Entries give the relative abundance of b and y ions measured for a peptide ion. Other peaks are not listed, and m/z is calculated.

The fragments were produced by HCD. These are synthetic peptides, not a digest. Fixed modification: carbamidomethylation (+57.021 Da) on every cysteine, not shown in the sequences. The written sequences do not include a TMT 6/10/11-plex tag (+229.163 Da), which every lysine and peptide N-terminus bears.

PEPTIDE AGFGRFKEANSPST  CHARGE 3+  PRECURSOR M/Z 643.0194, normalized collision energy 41
120.066	27	y1
120.081	44	F immonium
207.098	43	y2
301.207	46	b1
304.150	100	y3
358.229	33	b2
359.714	27	b5²⁺
391.182	14	y4
433.248	2	b6²⁺
505.297	27	b3
562.319	22	b4
676.398	28	b8²⁺
683.370	5	y10²⁺
718.420	5	b5
768.938	38	b10²⁺
812.454	13	b11²⁺
813.925	8	y13²⁺
865.488	9	b6
1209.631	3	y9
1365.732	2	y10
1422.754	5	y11

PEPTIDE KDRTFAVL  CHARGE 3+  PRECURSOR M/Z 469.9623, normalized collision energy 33
132.102	35	y1
231.170	11	y2
294.218	2	b1²⁺
351.731	15	b2²⁺
429.782	3	b3²⁺
449.276	1	y4
480.306	1	b4²⁺
553.840	16	b5²⁺
589.358	100	b6²⁺
638.893	49	b7²⁺
702.455	1	b2
706.425	5	y6

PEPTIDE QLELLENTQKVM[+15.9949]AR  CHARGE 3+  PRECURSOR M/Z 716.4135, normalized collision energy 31
175.119	25	y1
358.229	50	b1
471.313	25	b2
596.837	50	y8²⁺
600.355	50	b3
713.440	50	b4
774.443	25	y11²⁺
826.524	25	b5
828.490	50	b10²⁺
878.024	25	b11²⁺
895.506	25	y13²⁺
955.566	100	b6
987.061	25	b13²⁺

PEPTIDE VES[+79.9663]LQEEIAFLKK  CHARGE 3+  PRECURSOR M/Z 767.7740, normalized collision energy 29
329.239	35	b1
376.276	57	y1
423.812	24	y3²⁺
458.281	38	b2
497.347	44	y4²⁺
532.865	44	y5²⁺
589.407	47	y6²⁺
653.929	35	y7²⁺
718.450	57	y8²⁺
733.534	29	y2
782.479	39	y9²⁺
839.021	100	y10²⁺
846.618	19	y3
866.422	16	b5
922.520	25	y11²⁺
963.523	30	b12²⁺
993.686	14	y4
1124.507	19	b7

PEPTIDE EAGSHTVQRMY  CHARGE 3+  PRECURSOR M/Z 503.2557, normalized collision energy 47
182.081	6	y1
313.122	5	y2
356.185	9	b5²⁺
359.213	53	b1
406.709	6	b6²⁺
430.250	43	b2
456.243	1	b7²⁺
469.223	7	y3
487.271	100	b3
574.303	95	b4
597.281	20	y4
696.350	27	y5
711.362	4	b5
797.397	26	y6